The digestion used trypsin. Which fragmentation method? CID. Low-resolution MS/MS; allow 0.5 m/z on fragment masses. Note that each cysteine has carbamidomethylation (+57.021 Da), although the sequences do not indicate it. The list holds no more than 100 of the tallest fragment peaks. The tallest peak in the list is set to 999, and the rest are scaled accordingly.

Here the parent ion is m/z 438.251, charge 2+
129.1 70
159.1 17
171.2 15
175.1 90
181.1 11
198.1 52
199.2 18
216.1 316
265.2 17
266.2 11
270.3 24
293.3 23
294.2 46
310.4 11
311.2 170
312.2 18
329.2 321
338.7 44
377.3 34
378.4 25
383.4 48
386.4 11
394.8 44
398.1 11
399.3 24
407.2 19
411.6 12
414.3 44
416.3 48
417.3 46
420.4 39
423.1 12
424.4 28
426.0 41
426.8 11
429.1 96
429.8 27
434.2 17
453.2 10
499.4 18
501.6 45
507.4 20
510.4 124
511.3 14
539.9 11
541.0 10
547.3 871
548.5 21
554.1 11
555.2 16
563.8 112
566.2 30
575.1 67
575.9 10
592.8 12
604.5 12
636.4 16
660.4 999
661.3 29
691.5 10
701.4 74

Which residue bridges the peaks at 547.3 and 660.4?
The difference is 113.1, which corresponds to leucine or isoleucine (L/I), residue mass 113.1.

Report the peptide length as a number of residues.
8 residues long.

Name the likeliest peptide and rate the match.
SKIIGSDR
Reliability: confident, 99%

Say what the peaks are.
y1 175.1, y3 377.3, y5 547.3, y6 660.4, y7²⁺ 394.8, b2 216.1, b3 329.2, b7 701.4, y4-H2O 416.3, b2-H2O 198.1, b3-H2O 311.2, b4-H2O 424.4, a4 414.3, parent-H2O²⁺ 429.1, y5 isotope 548.5, y6 isotope 661.3

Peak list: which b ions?
b2, b3 and b7.

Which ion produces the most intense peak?
m/z 660.4 represents y6, namely the last 6 residues (IIGSDR), charge 1+.

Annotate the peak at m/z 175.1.
m/z 175.1 is y1: the last residue (R), charge 1+.